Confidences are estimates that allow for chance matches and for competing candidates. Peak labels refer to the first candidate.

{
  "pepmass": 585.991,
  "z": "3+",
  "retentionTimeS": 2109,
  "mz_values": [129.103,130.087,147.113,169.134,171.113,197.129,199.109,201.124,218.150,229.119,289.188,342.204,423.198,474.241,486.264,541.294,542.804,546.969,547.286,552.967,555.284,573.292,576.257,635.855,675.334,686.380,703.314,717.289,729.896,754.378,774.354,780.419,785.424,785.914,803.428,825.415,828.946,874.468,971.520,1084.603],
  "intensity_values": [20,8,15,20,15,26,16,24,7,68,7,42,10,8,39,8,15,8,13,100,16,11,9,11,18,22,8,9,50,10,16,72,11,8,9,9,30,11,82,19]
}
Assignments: y(1) = 147.11 | y(2) = 218.15 | y(3) = 289.19 | y(6) = 675.33 | y(7) = 803.43 | y(8) = 874.47 | y(9) = 971.52 | y(10) = 1084.60 | y(10)++ = 542.80 | y(12)++ = 635.86 | y(13)++ = 686.38 | y(14)++ = 729.90 | y(15)++ = 780.42 | y(16)++ = 828.95 | y(16)+++ = 552.97 | b(2) = 197.13 | b(6) = 573.29 | y(1)-H2O = 129.10 | y(1)-NH3 = 130.09 | y(2)-NH3 = 201.12 | y(7)-H2O = 785.42 | b(6)-H2O = 555.28 | a(2) = 169.13 | internal-PT-CO = 171.11 | internal-PT = 199.11
Candidates, best first:
1. VPTSTSVLPAKQEEAAK 99%
PTMs: none
Formula: C76H130N20O27
Explained intensity: 70%
Protein: Ectonucleoside triphosphate diphosphohydrolase 7 (ENTPD7, Q9NQZ7)
Position in protein: 270-286
Order not fixed by the main ion series: Q12-E14

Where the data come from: The biological material was derived from Homo sapiens. Fragmentation used: HCD.